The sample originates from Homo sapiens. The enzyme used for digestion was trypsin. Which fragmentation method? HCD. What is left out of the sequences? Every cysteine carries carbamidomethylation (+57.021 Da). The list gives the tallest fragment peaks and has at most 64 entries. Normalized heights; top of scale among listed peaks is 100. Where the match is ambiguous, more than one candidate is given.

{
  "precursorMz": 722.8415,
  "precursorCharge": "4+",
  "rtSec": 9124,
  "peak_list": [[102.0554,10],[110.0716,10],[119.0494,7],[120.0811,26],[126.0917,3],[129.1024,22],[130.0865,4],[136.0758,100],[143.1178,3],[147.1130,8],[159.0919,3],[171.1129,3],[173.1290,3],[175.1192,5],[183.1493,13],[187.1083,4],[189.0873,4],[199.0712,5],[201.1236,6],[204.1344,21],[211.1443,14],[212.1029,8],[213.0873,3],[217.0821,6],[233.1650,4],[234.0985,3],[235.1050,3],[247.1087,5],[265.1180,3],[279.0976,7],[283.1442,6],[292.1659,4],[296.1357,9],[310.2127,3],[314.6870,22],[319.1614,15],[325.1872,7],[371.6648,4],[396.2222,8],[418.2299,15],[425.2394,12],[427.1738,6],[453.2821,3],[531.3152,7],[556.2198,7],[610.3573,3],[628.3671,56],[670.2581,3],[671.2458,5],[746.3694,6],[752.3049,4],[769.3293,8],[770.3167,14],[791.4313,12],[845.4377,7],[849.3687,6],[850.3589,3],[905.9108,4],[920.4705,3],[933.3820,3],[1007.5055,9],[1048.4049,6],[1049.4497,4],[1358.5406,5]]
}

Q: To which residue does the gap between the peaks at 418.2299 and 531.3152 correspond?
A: Spacing 113.0853 -> leucine or isoleucine (L/I), residue mass 113.0841.

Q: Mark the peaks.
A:
147.11 y1
204.13 y2
319.16 y3
418.23 y4
531.32 y5
628.37 y6
314.69 y6(2+)
791.43 y7
396.22 y7(2+)
920.47 y8
1007.51 y9
296.14 b3
427.17 b4
556.22 b5
671.25 b6
770.32 b7
933.38 b8
1048.40 b9
1358.54 b11
849.37 b14(2+)
905.91 b15(2+)
129.10 y1-H2O
130.09 y1-NH3
187.11 y2-NH3
610.36 y6-H2O
752.30 b7-H2O
183.15 internal PI-CO
189.09 internal SE-CO
199.07 internal SE-H2O
211.14 internal PI
212.10 internal PN
217.08 internal SE
279.10 internal YD
292.17 internal YK
310.21 internal PIV
325.19 internal PNL
425.24 internal PIVD
453.28 internal KPNL
102.06 imm E
110.07 imm H
120.08 imm F
136.08 imm Y

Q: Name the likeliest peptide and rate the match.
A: GTHMEN(+0.98)VYDFYKPNLASEYPIVDGK, probability 0.99

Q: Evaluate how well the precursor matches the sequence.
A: Since the calculated m/z is 722.8416, the error works out to -0.2 ppm.

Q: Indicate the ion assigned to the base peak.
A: Ion imm Y is the peak at m/z 136.0758: the immonium ion of tyrosine.